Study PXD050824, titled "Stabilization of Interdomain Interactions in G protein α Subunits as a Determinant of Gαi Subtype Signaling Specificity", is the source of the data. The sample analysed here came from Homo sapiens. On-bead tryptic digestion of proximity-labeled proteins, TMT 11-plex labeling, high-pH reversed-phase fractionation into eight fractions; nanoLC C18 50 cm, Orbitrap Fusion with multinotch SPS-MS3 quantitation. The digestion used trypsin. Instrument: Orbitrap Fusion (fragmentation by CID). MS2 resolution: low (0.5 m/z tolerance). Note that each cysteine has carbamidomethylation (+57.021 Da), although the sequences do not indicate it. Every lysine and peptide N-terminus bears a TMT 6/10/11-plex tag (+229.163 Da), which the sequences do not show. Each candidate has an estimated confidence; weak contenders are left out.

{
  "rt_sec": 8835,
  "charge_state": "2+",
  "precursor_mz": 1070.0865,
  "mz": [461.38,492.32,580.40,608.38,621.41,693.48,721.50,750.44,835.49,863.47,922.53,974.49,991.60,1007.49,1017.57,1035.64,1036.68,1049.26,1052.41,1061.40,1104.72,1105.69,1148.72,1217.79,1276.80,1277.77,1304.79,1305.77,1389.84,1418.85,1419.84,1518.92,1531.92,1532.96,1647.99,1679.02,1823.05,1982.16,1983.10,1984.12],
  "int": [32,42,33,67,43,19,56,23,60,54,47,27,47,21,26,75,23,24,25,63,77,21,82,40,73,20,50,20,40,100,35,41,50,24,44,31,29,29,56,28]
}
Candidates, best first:
1) SGSFINSLLQLEELGFR (99%)
PTMs: only the fixed ones
Formula: C94[13C]4H156N23[15N]O29
Error: +0.5 ppm
Cleavages seen: 12 of 16
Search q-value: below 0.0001
Precursor neutral mass: 2138.158 Da
Residues the ladder does not order: G2-S3, L14-R17
Interpreted peaks:
461.38 → b3
492.32 → y4
580.40 → a4
608.38 → b4
621.41 → y5
693.48 → a5
721.50 → b5
750.44 → y6
835.49 → b6
863.47 → y7
922.53 → b7
974.49 → y8-NH3
991.60 → y8
1017.57 → b8-H2O
1035.64 → b8
1036.68 → b8 iso1
1061.40 → prec-H2O^2
1104.72 → y9
1105.69 → y9 iso1
1148.72 → b9
1217.79 → y10
1276.80 → b10
1277.77 → b10 iso1
1304.79 → y11
1305.77 → y11 iso1
1389.84 → b11
1418.85 → y12
1419.84 → y12 iso1
1518.92 → b12
1531.92 → y13
1532.96 → y13 iso1
1647.99 → b13
1679.02 → y14
1823.05 → y16